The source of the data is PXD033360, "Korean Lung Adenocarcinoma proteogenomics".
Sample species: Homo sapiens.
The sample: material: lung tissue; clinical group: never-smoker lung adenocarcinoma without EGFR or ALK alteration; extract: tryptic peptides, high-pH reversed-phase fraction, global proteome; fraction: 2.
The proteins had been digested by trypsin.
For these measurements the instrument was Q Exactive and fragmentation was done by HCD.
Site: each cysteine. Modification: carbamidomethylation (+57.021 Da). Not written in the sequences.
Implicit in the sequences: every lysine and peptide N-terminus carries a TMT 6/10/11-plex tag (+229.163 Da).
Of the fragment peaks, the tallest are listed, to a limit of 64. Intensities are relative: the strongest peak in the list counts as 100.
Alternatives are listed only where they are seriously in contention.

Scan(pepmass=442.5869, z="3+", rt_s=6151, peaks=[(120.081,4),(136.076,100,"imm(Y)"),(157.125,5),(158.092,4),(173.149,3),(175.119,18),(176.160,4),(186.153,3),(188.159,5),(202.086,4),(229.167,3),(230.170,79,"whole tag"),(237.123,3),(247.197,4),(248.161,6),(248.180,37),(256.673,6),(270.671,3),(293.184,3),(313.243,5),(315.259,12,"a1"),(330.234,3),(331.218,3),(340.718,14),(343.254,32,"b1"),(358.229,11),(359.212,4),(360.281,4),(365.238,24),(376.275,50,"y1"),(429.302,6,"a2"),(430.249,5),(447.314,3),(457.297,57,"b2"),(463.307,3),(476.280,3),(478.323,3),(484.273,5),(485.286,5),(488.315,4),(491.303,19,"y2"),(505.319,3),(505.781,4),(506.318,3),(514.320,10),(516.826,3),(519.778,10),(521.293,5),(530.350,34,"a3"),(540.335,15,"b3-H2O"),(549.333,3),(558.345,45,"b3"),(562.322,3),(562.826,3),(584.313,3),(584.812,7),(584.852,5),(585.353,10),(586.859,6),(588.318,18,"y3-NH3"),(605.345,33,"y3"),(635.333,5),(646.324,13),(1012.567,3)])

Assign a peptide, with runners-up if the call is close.
LNTYNDK (95%)

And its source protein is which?
Collagen alpha-1(XII) chain (COL12A1, Q99715), residues 2378 to 2384.

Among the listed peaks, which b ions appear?
b1, b2 and b3.